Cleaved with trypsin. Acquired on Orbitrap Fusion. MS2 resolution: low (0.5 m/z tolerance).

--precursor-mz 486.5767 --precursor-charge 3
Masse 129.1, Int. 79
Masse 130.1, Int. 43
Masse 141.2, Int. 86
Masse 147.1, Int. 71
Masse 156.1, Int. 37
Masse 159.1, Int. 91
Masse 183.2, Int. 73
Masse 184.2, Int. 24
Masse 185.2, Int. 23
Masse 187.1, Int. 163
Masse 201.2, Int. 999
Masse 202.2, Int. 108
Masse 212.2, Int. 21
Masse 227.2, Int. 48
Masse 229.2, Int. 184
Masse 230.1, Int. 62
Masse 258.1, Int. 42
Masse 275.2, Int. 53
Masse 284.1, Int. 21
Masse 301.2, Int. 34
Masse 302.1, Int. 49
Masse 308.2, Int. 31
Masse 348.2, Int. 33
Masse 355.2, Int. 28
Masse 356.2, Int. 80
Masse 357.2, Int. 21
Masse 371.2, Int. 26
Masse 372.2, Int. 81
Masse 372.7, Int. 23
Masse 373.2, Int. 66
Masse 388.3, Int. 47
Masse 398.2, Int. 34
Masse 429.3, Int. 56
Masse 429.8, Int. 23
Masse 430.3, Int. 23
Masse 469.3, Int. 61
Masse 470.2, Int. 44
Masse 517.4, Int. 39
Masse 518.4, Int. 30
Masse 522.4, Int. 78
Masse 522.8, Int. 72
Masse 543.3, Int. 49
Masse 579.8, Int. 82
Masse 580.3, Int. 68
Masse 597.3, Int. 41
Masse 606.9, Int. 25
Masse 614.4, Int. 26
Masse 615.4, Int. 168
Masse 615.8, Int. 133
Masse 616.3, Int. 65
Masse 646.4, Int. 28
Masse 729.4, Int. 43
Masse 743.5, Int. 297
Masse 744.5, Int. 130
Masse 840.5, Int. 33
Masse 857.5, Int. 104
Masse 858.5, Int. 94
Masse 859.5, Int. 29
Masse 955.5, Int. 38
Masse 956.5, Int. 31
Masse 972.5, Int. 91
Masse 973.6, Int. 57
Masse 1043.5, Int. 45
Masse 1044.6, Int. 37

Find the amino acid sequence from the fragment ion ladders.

From precursor m/z 486.5767 and charge 3+, the neutral mass comes to 1456.708 Da.

y-ion ladder, read starting at the C-terminus, from H2O plus a proton (19.018):
y1 147.1: +128.1 = K/Q
y2 275.2: +128.1 = K/Q
y3 388.3: +113.1 = L/I
y4 517.4: +129.1 = E
y5 646.4: +129.0 = E
y6 743.5: +97.1 = P
y7 857.5: +114.0 = N
y8 972.5: +115.0 = D
y9 1043.5: +71.0 = A
Difference between MH+ and the last y ion: 414.2 = a gap, left open

That gives <gap 414.2>ADNPEEL(K/Q)(K/Q); these steps do not settle the rest. Each L may be isoleucine.

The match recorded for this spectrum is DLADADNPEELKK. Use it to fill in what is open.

Gap 414.2 -> DLAD (414.175)
The whole peptide comes to 1456.705 Da, against 1456.708 measured.

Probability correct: 0.99
Peak annotations:
- 201.2: a2
- 743.5: y6
- 229.2: b2
- 615.4: y11(2+)
- 744.5: y6 M+1
- 857.5: y7
- 972.5: y8
- 579.8: y10(2+)
- 372.2: y6(2+)
- 129.1: y1-H2O
- 522.4: y9(2+)
- 147.1: y1
- 973.6: y8 M+1
- 429.3: y7(2+)
- 275.2: y2
- 388.3: y3
- 1043.5: y9
- 517.4: y4
- 955.5: y8-NH3
- 1044.6: y9 M+1
- 301.2: b6(2+)
- 840.5: y7-NH3
- 646.4: y5
- 371.2: y3-NH3